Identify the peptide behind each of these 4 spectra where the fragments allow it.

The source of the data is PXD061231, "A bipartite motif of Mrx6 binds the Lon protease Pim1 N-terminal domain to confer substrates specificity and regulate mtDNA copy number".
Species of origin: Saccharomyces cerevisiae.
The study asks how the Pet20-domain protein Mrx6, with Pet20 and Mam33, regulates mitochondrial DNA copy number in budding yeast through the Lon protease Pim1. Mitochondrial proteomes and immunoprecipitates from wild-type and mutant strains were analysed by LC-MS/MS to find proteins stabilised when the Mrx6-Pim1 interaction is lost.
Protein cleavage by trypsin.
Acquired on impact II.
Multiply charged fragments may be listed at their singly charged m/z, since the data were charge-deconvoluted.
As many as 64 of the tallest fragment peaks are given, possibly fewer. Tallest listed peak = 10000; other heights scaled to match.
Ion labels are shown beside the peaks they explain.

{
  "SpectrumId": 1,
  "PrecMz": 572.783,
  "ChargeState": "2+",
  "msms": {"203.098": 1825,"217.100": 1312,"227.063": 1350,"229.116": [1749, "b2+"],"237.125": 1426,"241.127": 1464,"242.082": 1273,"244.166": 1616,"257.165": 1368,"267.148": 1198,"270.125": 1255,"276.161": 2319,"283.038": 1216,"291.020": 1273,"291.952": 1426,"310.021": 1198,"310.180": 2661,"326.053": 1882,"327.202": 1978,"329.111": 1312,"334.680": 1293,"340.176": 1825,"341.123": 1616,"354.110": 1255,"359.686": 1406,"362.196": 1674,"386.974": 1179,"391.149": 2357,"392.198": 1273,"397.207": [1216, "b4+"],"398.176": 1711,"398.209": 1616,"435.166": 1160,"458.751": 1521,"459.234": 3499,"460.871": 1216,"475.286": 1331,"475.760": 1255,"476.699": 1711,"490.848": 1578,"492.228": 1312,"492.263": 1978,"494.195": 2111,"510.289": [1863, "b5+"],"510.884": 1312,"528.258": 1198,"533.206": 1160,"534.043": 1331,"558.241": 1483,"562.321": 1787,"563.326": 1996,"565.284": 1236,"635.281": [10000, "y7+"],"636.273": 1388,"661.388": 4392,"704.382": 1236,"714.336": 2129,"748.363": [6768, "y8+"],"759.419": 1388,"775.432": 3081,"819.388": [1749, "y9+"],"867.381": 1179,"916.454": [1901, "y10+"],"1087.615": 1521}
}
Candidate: LDPALGGGSSDR
Confidence: 90%
Other contenders: -
PTMs: none | Elemental formula: C46H77N15O19 | Protein's organism: Saccharomyces cerevisiae | Order taken from the database: L1-D2, G6-R12

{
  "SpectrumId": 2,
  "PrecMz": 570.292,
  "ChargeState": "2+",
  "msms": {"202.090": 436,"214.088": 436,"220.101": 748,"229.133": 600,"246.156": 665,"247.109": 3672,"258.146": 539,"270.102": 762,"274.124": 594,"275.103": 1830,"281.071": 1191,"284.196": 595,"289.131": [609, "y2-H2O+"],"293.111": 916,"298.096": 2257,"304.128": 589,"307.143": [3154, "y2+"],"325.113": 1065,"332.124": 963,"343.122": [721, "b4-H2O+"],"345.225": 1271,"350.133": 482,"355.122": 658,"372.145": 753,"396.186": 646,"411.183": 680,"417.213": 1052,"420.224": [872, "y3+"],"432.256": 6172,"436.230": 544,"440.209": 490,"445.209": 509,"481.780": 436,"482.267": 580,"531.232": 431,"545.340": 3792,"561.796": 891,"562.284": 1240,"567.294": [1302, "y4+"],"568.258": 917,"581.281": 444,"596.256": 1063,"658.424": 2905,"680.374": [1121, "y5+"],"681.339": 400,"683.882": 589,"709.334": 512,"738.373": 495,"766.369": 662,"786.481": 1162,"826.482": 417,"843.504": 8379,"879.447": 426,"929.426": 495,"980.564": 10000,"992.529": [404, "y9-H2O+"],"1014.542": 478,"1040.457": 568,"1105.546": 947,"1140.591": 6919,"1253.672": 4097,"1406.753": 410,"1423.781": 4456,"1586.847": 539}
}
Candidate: EGSSVLFIC(cam)K
Confidence: 90%
Other contenders: -
PTMs: carbamidomethylation on C9 | Elemental formula: C50H82N12O16S | Protein's organism: Saccharomyces cerevisiae | Order taken from the database: E1-V5, C9-K10

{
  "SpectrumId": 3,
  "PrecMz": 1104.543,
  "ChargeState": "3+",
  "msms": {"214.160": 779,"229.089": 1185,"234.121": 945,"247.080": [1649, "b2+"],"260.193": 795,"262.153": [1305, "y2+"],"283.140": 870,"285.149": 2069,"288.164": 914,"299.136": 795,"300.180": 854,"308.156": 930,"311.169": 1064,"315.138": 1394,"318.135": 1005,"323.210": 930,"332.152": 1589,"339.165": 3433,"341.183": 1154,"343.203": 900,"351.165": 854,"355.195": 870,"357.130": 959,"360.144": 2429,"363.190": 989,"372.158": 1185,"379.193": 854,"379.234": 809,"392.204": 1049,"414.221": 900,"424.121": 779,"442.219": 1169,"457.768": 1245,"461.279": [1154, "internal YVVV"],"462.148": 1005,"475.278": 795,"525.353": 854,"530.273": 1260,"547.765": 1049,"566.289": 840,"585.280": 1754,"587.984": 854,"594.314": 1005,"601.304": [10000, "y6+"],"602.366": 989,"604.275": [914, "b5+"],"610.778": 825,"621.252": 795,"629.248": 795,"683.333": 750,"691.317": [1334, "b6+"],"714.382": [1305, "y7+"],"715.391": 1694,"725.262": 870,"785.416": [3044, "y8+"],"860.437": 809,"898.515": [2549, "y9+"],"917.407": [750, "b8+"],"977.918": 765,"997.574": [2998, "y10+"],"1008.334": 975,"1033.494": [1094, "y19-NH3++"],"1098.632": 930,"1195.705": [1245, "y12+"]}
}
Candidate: MDLPFSPEVNVYDTEDTYVVVLALPGANSR
Confidence: 90%
Other contenders: -
PTMs: none | Elemental formula: C148H227N35O49S | Protein's organism: Saccharomyces cerevisiae | Order taken from the database: M1-D2, L3-F5, P7-E8, V9-Y18, P25-N28, S29-R30

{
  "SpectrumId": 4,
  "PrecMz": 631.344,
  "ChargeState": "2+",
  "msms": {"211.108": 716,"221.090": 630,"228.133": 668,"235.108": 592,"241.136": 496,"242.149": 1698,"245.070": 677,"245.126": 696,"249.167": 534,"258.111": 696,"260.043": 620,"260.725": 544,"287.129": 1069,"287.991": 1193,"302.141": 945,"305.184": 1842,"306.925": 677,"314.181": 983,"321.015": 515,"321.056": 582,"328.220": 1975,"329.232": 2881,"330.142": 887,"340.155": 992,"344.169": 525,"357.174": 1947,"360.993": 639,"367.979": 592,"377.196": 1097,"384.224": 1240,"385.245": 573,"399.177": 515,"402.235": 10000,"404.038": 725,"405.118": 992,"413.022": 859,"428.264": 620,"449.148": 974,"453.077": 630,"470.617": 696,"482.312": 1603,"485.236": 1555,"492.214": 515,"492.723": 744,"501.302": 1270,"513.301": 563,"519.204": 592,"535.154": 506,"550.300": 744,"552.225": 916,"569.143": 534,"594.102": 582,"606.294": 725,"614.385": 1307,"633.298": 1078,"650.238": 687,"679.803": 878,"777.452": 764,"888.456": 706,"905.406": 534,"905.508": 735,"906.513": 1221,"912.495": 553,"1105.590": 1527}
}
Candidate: unknown